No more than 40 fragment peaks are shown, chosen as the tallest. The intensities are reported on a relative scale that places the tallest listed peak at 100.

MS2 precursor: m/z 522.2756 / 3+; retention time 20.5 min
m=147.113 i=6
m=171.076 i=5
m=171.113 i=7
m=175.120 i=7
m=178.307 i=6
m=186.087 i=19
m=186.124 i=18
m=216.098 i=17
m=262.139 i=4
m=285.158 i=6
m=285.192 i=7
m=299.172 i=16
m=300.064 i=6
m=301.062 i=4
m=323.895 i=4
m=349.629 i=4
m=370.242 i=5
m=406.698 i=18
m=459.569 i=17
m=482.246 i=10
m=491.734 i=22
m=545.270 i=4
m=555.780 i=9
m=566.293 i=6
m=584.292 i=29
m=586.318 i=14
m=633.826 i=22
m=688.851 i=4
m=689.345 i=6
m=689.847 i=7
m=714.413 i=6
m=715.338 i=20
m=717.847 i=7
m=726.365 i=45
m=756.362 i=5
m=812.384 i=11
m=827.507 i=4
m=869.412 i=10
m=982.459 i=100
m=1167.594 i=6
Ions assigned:
175.120: y1
545.270: y5
715.338: y7
812.384: y8
406.698: y8^2
869.412: y9
982.459: y10
491.734: y10^2
555.780: y11^2
584.292: y12^2
633.826: y13^2
726.365: y15^2
171.113: b2
299.172: b3
216.098: y4-NH3^2
688.851: y14-H2O^2
689.345: y14-NH3^2
717.847: y15-NH3^2
171.076: internal P(ox)G
186.087: internal GQ
186.124: internal GK
285.158: internal GQV
285.192: internal VGK
689.847: y14-NH3^2 isotope
Interpretation: IGQVGKP(ox)GPP(ox)GPSGER
Conf.: moderate, 75%
Precursor neutral mass: 1563.805 Da

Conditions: Experimental condition: organism: Pseudodiploria strigosa; material: coral nubbin (tissue with skeleton). Proteolysis: trypsin. The instrument in this experiment was Orbitrap Fusion Lumos.